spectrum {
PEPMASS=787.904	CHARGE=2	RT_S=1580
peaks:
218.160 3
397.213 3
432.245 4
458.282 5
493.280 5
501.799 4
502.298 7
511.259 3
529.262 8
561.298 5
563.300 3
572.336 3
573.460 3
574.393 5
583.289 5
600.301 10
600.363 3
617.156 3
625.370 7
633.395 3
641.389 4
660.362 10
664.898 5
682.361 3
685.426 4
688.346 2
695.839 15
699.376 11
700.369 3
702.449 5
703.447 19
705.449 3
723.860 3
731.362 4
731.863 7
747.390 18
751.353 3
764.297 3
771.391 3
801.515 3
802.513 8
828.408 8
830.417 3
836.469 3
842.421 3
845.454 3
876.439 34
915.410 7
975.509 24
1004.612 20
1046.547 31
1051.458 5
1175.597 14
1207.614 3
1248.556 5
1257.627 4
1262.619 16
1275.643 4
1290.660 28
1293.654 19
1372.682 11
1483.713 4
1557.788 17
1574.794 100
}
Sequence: IAQSEAVESVEDAVK
Estimated confidence: firm
Molecular formula: C66H111N17O27; Explained intensity: 55%; Bond coverage: 11 of 14; Observed mass: 1573.793 Da; Order not shown by the fragments: D12-K15
Peak assignments: y4 = 432.25, y5 = 561.30, y6 = 660.36, y7 = 747.39, y8 = 876.44, y9 = 975.51, y10 = 1046.55, y11 = 1175.60, y12 = 1262.62, y13++ = 695.84, y14++ = 731.36, b5 = 529.26, b6 = 600.30, b7 = 699.38, b8 = 828.41, y13-H2O = 1372.68, b5-H2O = 511.26, parent = 1574.79

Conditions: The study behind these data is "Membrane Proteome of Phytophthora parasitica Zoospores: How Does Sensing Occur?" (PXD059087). Organism: Phytophthora nicotianae. Sample details: material: zoospore flagella membrane fraction; time: zoospore stage; medium: V8 liquid medium, then 2% water agar for 7 days, zoospores released in water; extract: membrane-enriched (Mem-PER), SDS-PAGE gel band in-gel tryptic digest. The digestion used trypsin. Recorded on timsTOF Pro.